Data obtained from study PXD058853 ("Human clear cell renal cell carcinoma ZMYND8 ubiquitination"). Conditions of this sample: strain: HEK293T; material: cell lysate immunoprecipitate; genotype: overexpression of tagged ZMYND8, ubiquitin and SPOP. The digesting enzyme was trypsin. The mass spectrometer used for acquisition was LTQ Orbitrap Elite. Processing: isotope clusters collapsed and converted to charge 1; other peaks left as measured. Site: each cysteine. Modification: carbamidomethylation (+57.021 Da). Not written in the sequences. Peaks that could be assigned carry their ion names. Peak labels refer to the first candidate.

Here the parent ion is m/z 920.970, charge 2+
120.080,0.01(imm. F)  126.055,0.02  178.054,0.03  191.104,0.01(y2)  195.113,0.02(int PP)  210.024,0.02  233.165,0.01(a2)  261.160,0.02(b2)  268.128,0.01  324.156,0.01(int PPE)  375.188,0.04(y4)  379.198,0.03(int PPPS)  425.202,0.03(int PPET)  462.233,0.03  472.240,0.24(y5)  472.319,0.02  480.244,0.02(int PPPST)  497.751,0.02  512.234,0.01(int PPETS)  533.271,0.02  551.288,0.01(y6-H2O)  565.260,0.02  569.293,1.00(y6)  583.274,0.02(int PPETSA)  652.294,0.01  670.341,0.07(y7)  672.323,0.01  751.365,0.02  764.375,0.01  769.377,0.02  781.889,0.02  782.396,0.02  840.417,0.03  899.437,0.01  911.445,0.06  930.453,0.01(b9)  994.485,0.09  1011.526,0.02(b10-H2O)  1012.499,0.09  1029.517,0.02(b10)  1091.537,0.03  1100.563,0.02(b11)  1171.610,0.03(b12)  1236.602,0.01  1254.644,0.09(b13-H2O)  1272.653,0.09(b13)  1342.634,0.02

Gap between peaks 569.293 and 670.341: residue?
Measured gap 101.048 versus residue mass 101.048: a match to threonine (T).

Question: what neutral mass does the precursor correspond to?
(m/z − 1.00728) × 2 = 1839.925 Da.

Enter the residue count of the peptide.
19 amino acid residues.

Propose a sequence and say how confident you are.
- IFPPETSASVAATPPPSTA (99%)

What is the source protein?
Poly [ADP-ribose] polymerase 1 (PARP1, P09874), residues 356 to 374.